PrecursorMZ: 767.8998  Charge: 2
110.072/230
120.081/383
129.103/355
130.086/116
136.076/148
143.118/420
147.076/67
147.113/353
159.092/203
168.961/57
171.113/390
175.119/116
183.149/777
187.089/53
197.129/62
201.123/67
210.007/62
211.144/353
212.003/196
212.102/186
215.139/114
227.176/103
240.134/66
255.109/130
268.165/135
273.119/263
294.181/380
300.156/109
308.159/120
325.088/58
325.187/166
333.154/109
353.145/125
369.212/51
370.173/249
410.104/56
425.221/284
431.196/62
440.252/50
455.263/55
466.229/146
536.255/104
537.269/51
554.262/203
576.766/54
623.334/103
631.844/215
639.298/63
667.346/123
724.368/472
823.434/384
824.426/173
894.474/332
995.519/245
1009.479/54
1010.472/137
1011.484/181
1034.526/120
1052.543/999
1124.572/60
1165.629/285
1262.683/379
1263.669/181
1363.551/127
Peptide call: ASNPLGTAVGLEMFK
ID confidence: 99%
Also possible: none in contention
Modified residues: none; Calculated monoisotopic mass: 1533.7861 Da; Precursor neutral mass: 1533.785 Da; Specificity: one end was not made by the enzyme; Residues whose order the peaks leave open: A1-N3
Marked peaks:
120.081,imm(F)
129.103,y1-H2O
130.086,y1-NH3
143.118,internal LG-CO
147.113,y1
171.113,internal LG
183.149,internal PL-CO
211.144,internal PL
212.102,internal NP
255.109,b3-H2O
268.165,internal PLG
273.119,b3
294.181,y2
300.156,internal GLE
325.187,internal NPL
353.145,b4-NH3
369.212,internal PLGT
370.173,b4
425.221,y3
431.196,internal GLEM
440.252,internal PLGTA
466.229,b5-NH3
536.255,y4-H2O
554.262,y4
623.334,y12-NH3 2+
631.844,y12 2+
667.346,y5
724.368,y6
823.434,y7
894.474,y8
995.519,y9
1034.526,y10-H2O
1052.543,y10
1165.629,y11
1262.683,y12

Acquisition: The peptides result from digestion with trypsin. Instrument used: Q Exactive.